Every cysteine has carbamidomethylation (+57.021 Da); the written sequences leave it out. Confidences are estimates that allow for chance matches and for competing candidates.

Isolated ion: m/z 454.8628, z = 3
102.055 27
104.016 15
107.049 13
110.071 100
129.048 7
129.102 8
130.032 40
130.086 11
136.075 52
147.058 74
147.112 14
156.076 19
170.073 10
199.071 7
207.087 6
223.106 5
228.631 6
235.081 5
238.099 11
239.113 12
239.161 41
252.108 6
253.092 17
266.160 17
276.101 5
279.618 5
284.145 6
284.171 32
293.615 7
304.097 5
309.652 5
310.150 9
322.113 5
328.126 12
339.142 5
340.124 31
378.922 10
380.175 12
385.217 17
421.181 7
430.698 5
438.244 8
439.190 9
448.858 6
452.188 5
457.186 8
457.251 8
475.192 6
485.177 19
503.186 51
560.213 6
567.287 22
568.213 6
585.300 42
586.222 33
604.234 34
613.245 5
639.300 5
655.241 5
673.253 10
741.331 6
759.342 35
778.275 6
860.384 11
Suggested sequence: [Acetyl]-IHT[Phospho]EEKLY[Phospho]K [0.55]; or AS[Phospho]MVAHCLEHK [0.05]
More than one peptide fits the precursor and some of the fragments.
Neutral mass: 1361.567 Da
Peak labels for the first candidate:
102.055 27 imm(E)
104.016 15 ?
107.049 13 ?
110.071 100 imm(H)
129.048 7 ?
129.102 8 y1-H2O+
130.032 40 ?
130.086 11 y1-NH3+
136.075 52 imm(Y)
147.058 74 ?
147.112 14 y1+
156.076 19 ?
170.073 10 ?
199.071 7 ?
207.087 6 ?
223.106 5 ?
228.631 6 ?
235.081 5 ?
238.099 11 ?
239.113 12 ?
239.161 41 ?
252.108 6 y3++
253.092 17 ?
266.160 17 ?
276.101 5 ?
279.618 5 ?
284.145 6 ?
284.171 32 ?
293.615 7 ?
304.097 5 ?
309.652 5 ?
310.150 9 ?
322.113 5 ?
328.126 12 ?
339.142 5 ?
340.124 31 ?
378.922 10 ?
380.175 12 ?
385.217 17 ?
421.181 7 ?
430.698 5 b6++
438.244 8 b7-H3PO4++
439.190 9 ?
448.858 6 parent-H2O+++
452.188 5 ?
457.186 8 ?
457.251 8 ?
475.192 6 ?
485.177 19 ?
503.186 51 ?
560.213 6 ?
567.287 22 ?
568.213 6 ?
585.300 42 ?
586.222 33 ?
604.234 34 y8++
613.245 5 ?
639.300 5 ?
655.241 5 ?
673.253 10 ?
741.331 6 ?
759.342 35 ?
778.275 6 ?
860.384 11 b6+

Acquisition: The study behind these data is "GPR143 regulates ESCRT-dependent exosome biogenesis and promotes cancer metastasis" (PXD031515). The sample analysed here came from Homo sapiens. The experiment used Q Exactive as its mass spectrometer.